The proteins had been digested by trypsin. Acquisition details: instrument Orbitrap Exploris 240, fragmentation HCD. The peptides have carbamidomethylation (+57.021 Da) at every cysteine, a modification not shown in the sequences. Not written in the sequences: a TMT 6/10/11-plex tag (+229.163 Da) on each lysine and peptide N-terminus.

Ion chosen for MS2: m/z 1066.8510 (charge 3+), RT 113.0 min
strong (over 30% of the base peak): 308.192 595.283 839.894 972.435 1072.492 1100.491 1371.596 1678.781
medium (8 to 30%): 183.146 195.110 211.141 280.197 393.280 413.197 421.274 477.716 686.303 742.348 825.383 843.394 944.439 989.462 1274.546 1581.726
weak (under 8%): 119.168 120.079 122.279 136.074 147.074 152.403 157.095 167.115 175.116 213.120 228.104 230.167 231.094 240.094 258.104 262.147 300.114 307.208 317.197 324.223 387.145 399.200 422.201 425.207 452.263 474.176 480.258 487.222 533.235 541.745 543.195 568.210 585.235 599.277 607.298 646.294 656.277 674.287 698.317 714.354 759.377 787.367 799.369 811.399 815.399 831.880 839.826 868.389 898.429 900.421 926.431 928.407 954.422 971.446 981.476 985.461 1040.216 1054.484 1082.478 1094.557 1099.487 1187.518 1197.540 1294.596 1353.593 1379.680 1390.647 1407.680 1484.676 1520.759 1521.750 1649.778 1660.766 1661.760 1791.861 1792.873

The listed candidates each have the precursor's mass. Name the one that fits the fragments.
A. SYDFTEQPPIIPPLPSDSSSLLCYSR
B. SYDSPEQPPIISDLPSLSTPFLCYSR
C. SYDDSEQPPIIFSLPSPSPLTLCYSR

A (SYDFTEQPPIIPPLPSDSSSLLCYSR). Count the b and y ions that match: 29 for A, 9 for B and 9 for C.

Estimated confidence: 99%
Assigned peaks:
- imm(F), 120.079
- imm(Y), 136.074
- internal PP-CO, 167.115
- y1, 175.116
- internal PI-CO, 183.146
- internal PP, 195.110
- internal PI, 211.141
- intact tag, 230.167
- internal TE, 231.094
- internal EQ-H2O, 240.094
- internal EQ, 258.104
- y2, 262.147
- internal PSD, 300.114
- internal PPI, 308.192
- b1, 317.197
- internal PII, 324.223
- internal PSDS, 387.145
- internal LPSD, 413.197
- internal PPII, 421.274
- y3, 425.207
- a2, 452.263
- internal PSDSS, 474.176
- b2, 480.258
- y4-NH3, 568.210
- y4, 585.235
- b3, 595.283
- internal PPLPSD, 607.298
- y12²⁺, 686.303
- y5, 698.317
- a4, 714.354
- b4, 742.348
- y6, 811.399
- a5, 815.399
- b5-H2O, 825.383
- y15²⁺, 839.894
- b5, 843.394
- y7, 898.429
- a6, 944.439
- b6-H2O, 954.422
- b6, 972.435
- y8, 985.461
- y9-H2O, 1054.484
- y9, 1072.492
- b7-H2O, 1082.478
- b7, 1100.491
- y10, 1187.518
- b8, 1197.540
- y11, 1274.546
- b9, 1294.596
- y12-H2O, 1353.593
- y12, 1371.596
- a10, 1379.680
- b10-NH3, 1390.647
- b10, 1407.680
- y13, 1484.676
- b11, 1520.759
- b11 iso1, 1521.750
- y14, 1581.726
- y15-H2O, 1660.766
- y15-NH3, 1661.760
- y15, 1678.781
- y16, 1791.861
- y16 iso1, 1792.873